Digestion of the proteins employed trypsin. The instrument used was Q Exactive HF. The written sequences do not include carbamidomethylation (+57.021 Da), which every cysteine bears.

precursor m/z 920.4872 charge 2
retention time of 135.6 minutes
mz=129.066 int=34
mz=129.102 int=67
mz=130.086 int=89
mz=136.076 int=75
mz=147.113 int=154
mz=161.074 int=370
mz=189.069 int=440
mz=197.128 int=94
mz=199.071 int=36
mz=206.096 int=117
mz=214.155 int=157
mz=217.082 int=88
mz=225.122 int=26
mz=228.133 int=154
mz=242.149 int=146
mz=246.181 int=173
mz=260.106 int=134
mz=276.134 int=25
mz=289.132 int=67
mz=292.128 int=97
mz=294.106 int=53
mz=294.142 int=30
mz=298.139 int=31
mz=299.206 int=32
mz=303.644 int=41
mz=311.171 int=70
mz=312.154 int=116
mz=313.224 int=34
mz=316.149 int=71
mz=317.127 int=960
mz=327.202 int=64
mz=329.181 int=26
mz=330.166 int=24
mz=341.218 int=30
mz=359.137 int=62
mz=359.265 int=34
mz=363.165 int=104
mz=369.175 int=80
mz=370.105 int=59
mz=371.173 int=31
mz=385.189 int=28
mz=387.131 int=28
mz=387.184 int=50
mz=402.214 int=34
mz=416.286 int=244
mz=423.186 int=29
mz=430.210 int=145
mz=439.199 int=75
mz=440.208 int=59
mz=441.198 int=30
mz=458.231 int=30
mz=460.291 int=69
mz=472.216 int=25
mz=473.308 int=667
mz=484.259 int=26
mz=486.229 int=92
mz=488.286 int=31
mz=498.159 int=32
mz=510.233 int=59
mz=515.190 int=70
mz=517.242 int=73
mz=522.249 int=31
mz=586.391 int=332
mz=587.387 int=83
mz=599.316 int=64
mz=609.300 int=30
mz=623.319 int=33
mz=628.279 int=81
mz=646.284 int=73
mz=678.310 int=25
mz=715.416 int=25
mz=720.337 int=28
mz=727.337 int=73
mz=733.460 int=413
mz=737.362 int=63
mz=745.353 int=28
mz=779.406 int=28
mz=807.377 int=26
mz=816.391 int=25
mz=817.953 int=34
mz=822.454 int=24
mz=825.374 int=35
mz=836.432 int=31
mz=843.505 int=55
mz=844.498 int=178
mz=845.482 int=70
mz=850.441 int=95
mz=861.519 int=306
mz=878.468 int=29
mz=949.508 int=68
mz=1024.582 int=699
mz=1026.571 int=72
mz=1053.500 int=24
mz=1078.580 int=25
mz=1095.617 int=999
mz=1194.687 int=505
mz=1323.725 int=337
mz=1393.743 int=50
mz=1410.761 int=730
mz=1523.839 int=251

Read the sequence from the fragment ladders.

The precursor at m/z 920.4872, charge 2+, has a neutral mass of 1838.960 Da.

Take water plus a proton (19.018) as the start and read the y series from the C-terminus:
y1 147.113: +128.095 = K
y2 246.181: +99.068 = V
y3 359.265: +113.084 = L/I
y4 416.286: +57.021 = G
y5 473.308: +57.022 = G
y6 586.391: +113.083 = L/I
y7 733.460: +147.069 = F
y8 861.519: +128.059 = Q
y9 1024.582: +163.063 = Y
y10 1095.617: +71.035 = A
y11 1194.687: +99.070 = V
y12 1323.725: +129.038 = E
y13 1410.761: +87.036 = S
y14 1523.839: +113.078 = L/I
Spacing between the final y ion and MH+: 316.13 = maybe C(+57.02) + R; order not shown

b series, read from the N-terminus, beginning at a proton (1.007):
b2 189.069: +188.062 = maybe G + M, or S + T; order not shown
b3 317.127: +128.058 = Q
b4 430.210: +113.083 = L/I
b5 517.242: +87.032 = S
b6 646.284: +129.042 = E
b7 745.353: +99.069 = V
b8 816.391: +71.038 = A

What the steps support is <gap 188.062>QLSEVAYQFLGGLVK; they leave the rest open. Read L as L or I.

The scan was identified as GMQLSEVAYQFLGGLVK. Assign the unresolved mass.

GM accounts for the 188.062 gap (calc. 188.062).
Whole peptide: calculated 1838.960 Da, measured 1838.960.

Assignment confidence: confident, 99%
Fragment annotation: y1-H2O 129.102, y1-NH3 130.086, imm. Y 136.076, y1 147.113, a2 161.074, b2 189.069, internal SE-H2O 199.071, internal QL-CO 214.155, internal SE 217.082, internal LGG 228.133, internal QL 242.149, y2 246.181, internal MQ 260.106, internal QF 276.134, a3 289.132, internal YQ 292.128, internal SEV-H2O 298.139, internal QLS-H2O 311.171, internal LSE-H2O 312.154, internal SEV 316.149, b3 317.127, internal GGLV 327.202, internal QLS 329.181, internal LSE 330.166, internal LGGL 341.218, y3 359.265, internal AYQ 363.165, internal SEVA 387.184, a4 402.214, y4 416.286, b4 430.210, internal YQF 439.199, y5 473.308, internal AYQF 510.233, b5 517.242, y6 586.391, b6-H2O 628.279, b6 646.284, b7-H2O 727.337, y7 733.460, b7 745.353, b8 816.391, y8-NH3 844.498, y8 861.519, y9 1024.582, y10 1095.617, y11 1194.687, y12 1323.725, y13-NH3 1393.743, y13 1410.761, y14 1523.839